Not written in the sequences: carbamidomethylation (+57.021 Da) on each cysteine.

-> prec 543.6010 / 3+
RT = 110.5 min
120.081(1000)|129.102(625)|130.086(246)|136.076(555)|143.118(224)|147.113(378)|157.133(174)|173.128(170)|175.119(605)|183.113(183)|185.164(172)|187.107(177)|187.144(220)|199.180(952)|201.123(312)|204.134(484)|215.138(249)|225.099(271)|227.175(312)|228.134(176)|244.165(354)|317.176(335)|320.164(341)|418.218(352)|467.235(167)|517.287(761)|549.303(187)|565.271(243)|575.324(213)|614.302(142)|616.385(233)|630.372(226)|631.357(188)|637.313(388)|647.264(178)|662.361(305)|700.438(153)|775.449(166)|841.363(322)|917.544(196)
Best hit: SHSWLNNCIVGWR
Match confidence: high
Modifications: only the fixed ones | Formula: C72H105N23O19S | Monoisotopic mass: 1627.7678 Da | Share of listed intensity explained: 17% | Protein's organism: Schistosoma mansoni | Observed mass: 1627.781 Da | Order not fixed by the main ion series: S1-H2, S3-C8, G11-W12
Fragment annotation:
  175.119 y1
  225.099 b2
  418.218 y3
  517.287 y4
  630.372 y5

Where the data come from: The sample was prepared from Schistosoma mansoni. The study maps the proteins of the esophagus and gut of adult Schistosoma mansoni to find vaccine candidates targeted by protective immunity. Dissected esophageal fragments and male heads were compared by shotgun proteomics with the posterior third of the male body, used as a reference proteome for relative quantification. The sample: material: male head; time: adult, 45 days after mouse infection; sex: male. The digest was prepared with trypsin.